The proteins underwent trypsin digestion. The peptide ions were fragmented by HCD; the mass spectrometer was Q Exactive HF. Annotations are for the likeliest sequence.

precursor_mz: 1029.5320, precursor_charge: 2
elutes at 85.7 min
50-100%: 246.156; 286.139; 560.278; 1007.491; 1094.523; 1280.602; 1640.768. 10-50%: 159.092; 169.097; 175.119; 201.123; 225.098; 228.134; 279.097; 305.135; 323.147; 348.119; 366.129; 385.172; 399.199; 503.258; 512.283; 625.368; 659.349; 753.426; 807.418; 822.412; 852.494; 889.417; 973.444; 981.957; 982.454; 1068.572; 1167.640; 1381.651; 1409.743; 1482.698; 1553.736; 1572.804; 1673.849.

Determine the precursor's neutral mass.
Multiplying (m/z − 1.00728) by 2 gives a neutral mass of 2057.049 Da.

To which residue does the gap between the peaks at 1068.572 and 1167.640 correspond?
That is a gap of 99.068, so it matches valine (V) (residue mass 99.068).

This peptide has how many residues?
It has 18 residues.

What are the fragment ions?
y_3 +HDK: 399.199
y_4 +L: 512.283
y_5 +I: 625.368
y_6 +Q: 753.426
y_7 +V: 852.494
y_9 +TD: 1068.572
y_10 +V: 1167.640
y_12 +NQ: 1409.743
y_13 +Y: 1572.804
y_14 +T: 1673.849
b_3 +ADV: 286.139

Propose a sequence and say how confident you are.
ADVVTYNQVTDVQILHDK
Conf.: 99%

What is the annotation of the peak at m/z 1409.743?
Assignment for m/z 1409.743: y_12, i.e. the last 12 residues (NQVTDVQILHDK), charge 1+.

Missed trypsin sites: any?
It has none.